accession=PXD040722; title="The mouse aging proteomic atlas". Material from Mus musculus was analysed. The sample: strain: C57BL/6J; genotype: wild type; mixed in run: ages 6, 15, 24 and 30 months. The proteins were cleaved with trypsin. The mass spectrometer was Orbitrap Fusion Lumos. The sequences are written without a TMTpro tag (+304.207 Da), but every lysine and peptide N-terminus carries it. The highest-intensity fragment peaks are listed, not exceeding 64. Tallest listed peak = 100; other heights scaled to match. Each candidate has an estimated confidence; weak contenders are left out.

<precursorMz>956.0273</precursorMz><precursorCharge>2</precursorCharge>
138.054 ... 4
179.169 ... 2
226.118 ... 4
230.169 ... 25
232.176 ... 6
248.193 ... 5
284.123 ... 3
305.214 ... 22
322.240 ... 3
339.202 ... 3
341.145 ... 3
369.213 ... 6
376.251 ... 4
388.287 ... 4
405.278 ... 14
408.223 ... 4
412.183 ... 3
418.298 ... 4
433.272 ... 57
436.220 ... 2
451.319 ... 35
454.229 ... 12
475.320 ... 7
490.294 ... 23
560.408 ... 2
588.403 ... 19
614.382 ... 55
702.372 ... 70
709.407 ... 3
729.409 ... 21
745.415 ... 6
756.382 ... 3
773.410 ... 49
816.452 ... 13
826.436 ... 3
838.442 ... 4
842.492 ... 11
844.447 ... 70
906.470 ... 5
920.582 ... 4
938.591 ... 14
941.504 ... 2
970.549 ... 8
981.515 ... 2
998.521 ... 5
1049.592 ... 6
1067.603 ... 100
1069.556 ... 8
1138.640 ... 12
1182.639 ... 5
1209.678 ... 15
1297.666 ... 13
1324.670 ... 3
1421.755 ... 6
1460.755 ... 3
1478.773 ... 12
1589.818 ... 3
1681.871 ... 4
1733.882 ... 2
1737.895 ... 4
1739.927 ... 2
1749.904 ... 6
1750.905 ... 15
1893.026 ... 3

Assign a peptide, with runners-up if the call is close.
#1 QGPDAAPGALDYK [99%]

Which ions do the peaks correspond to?
internal APG = 226.118, internal PDA = 284.123, tag ion = 305.214, internal PGAL = 339.202, internal GPDA = 341.145, a1 = 405.278, b1 = 433.272, y1 = 451.319, internal PGALD = 454.229, b2 = 490.294, y2 = 614.382, b4 = 702.372, y3 = 729.409, a5 = 745.415, b5-17 = 756.382, b5 = 773.410, a6 = 816.452, b6-18 = 826.436, y4 = 842.492, b6 = 844.447, b7 = 941.504, y6 = 970.549, b8 = 998.521, y7-18 = 1049.592, y7 = 1067.603, b9 = 1069.556, y8 = 1138.640, b10 = 1182.639, y9 = 1209.678, b11 = 1297.666, y11 = 1421.755, y12 = 1478.773

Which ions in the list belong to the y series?
y1, y2, y3, y4, y6, y7, y8, y9, y11 and y12.